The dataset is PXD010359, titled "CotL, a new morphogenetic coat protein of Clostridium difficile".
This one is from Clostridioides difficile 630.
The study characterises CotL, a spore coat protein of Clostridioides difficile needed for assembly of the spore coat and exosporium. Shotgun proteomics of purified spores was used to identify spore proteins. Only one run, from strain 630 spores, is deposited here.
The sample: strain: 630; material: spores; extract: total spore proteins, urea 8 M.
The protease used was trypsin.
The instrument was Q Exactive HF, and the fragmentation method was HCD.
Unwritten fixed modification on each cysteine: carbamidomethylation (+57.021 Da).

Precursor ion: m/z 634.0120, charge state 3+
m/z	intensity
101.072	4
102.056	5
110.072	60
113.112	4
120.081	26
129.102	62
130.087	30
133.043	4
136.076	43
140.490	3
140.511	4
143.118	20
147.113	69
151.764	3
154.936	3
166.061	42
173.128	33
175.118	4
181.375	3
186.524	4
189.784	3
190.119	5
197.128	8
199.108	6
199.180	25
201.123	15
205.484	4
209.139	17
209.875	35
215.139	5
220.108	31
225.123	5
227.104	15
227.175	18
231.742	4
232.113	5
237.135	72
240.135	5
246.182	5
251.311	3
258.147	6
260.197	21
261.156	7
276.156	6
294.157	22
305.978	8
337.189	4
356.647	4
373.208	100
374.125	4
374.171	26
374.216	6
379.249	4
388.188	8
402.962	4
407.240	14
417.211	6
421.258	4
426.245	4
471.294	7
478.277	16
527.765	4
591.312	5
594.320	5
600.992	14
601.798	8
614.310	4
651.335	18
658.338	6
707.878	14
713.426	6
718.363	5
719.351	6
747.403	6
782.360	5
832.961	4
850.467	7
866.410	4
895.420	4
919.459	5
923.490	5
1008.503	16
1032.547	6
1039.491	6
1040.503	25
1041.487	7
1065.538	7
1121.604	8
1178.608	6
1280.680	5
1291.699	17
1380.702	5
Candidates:
- VHGIITDGGSIHNIIPEK (0.99)
Intensity explained: 45% | Bonds covered: 11 of 17 | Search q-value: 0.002 | Protein match: Peptidase M20 domain-containing protein 2 (CD630_07790, Q189X4) | Species: Clostridioides difficile | Neutral mass: 1899.014 Da | Order taken from the database: T6-H12
Explained peaks: immonium E (102.056), immonium H (110.072), y1-H2O (129.102), y1-NH3 (130.087), y1 (147.113), a2 (209.139), b2 (237.135), y2-H2O (258.147), y2 (276.156), b3 (294.157), y3 (373.208), b4 (407.240), int. HGII (421.258), int. IHNI (478.277), y17(3+) (600.992), b13(2+) (651.335), b14(2+) (707.878), y6 (713.426), y14(2+) (747.403), b10-H2O (919.459), b11-H2O (1032.547), y13 (1380.702)